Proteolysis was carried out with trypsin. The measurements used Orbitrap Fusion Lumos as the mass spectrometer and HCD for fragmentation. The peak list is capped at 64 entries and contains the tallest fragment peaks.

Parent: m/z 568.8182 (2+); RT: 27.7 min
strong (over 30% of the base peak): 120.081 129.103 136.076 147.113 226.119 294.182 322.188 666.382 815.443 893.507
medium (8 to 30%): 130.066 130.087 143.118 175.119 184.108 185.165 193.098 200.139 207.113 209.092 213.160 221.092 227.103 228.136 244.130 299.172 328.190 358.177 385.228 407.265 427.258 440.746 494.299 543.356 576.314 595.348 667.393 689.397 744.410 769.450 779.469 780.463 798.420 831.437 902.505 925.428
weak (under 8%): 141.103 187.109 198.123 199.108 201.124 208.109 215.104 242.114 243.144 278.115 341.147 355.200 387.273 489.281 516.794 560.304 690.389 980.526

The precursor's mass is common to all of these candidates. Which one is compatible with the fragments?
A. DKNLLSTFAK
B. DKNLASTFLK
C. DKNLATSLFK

It is C, DKNLATSLFK.

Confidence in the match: 90%
Fragment annotation: 120.081 (immonium F) | 129.103 (y1-H2O) | 130.087 (y1-NH3) | 147.113 (y1) | 226.119 (b2-H2O) | 227.103 (b2-NH3) | 244.130 (b2) | 294.182 (y2) | 299.172 (NLA internal) | 341.147 (b3-NH3) | 358.177 (b3) | 407.265 (y3) | 494.299 (y4) | 560.304 (parent-NH3^2+) | 595.348 (y5) | 666.382 (y6) | 779.469 (y7) | 893.507 (y8)